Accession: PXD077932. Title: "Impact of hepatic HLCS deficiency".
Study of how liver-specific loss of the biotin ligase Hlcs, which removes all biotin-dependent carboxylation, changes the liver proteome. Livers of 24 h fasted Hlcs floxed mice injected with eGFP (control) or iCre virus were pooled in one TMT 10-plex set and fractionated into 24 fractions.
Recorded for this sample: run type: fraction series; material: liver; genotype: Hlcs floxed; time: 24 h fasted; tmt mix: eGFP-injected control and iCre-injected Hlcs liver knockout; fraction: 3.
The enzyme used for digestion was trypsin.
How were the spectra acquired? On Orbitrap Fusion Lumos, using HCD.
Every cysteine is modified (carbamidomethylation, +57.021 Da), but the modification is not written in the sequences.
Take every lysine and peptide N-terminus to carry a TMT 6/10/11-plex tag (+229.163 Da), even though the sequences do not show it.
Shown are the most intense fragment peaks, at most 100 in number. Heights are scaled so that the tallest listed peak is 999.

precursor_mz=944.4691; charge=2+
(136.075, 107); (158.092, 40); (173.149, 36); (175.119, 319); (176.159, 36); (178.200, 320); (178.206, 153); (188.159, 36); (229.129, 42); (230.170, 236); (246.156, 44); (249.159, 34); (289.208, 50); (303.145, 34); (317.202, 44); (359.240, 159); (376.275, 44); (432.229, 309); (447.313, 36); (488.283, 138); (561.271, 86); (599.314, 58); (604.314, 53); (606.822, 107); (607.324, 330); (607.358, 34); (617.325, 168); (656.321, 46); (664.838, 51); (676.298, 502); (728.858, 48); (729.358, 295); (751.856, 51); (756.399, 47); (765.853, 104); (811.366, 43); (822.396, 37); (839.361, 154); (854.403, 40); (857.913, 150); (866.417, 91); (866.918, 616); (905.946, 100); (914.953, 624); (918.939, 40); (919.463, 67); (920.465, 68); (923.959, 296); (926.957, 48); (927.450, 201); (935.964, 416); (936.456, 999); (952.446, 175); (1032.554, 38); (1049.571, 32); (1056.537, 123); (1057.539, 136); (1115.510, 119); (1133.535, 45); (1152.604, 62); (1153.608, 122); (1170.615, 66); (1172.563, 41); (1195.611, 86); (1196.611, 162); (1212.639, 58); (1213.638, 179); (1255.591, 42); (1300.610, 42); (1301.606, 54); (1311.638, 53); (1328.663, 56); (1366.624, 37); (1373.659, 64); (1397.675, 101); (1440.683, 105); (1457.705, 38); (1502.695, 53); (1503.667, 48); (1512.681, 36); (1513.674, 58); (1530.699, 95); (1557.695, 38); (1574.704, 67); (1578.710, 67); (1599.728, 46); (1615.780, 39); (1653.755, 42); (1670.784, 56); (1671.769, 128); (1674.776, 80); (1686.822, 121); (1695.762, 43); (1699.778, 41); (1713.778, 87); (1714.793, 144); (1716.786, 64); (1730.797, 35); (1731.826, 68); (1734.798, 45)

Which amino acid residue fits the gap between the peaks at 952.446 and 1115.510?
Measured gap 163.064 versus residue mass 163.063: a match to tyrosine (Y).

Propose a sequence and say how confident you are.
SDEDYLYREELAR [99%]

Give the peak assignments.
676.298 is b4, 175.119 is y1, 432.229 is b2, 230.170 is cleaved tag, 952.446 is b6, 617.325 is y5, 359.240 is y3, 839.361 is b5, 488.283 is y4, 1115.510 is b7, 136.075 is Imm-Y, 606.822 is y9²⁺, 561.271 is b3, 1195.611 is y9-NH3, 920.465 is y7-NH3 iso1, 919.463 is y7-NH3, 599.314 is y5-H2O, 1212.639 is y9, 1513.674 is b10-NH3 iso1, 289.208 is a1, 728.858 is y11²⁺, 756.399 is y6-NH3, 246.156 is y2, 317.202 is b1, 811.366 is a5, 229.129 is y2-NH3, 158.092 is y1-NH3, 1032.554 is y8-NH3, 1512.681 is b10-NH3, 1049.571 is y8